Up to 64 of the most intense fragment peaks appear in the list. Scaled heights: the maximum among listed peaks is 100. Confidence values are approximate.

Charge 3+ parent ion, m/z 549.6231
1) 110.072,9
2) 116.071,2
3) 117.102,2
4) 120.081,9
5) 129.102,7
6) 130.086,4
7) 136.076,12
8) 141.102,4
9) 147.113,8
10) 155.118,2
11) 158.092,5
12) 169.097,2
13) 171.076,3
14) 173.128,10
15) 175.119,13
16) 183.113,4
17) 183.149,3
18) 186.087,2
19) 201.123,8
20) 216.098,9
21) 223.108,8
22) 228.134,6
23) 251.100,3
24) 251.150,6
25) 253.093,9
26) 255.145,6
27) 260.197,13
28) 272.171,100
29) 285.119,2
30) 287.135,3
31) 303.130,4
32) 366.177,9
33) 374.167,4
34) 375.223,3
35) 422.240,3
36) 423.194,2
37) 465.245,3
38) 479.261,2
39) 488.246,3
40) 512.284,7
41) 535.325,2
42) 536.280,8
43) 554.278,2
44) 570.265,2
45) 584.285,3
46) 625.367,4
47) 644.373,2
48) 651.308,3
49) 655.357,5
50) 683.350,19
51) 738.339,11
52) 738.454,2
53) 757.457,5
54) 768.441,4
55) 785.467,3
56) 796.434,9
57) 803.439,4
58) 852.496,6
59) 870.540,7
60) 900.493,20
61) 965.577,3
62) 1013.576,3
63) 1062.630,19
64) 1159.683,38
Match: LHDVAFLISYTDPR (almost certain, 99%)
Modifications: none
Molecular formula: C76H115N19O22
Precursor error: +0.6 ppm
Explained intensity: 53%
Backbone bonds with an ion: 11 of 13
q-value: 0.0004
Measured neutral mass: 1645.847 Da
Peak identities:
110.07  Imm-H
120.08  Imm-F
136.08  Imm-Y
158.09  y1-NH3
173.13  int(IS-CO)
175.12  y1
183.11  int(IS-H2O)
201.12  int(IS)
251.15  b2
253.09  int(HD)
255.15  y2-NH3
272.17  y2
366.18  b3
465.25  b4
488.25  y4
536.28  b5
651.31  y5
655.36  a6
683.35  b6
738.34  y6
768.44  a7
796.43  b7

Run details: The study's record names Spodoptera frugiperda and Trichoplusia ni. Experimental condition: strain: Sf21; material: cells; extract: tryptic peptides, high pH reversed-phase prefractionated; method: MaxQuant Andromeda peak list, HCD FTMS. Proteins were subjected to digestion with trypsin. Fragment m/z values are singly charged equivalents where a charge could be assigned, and as recorded otherwise.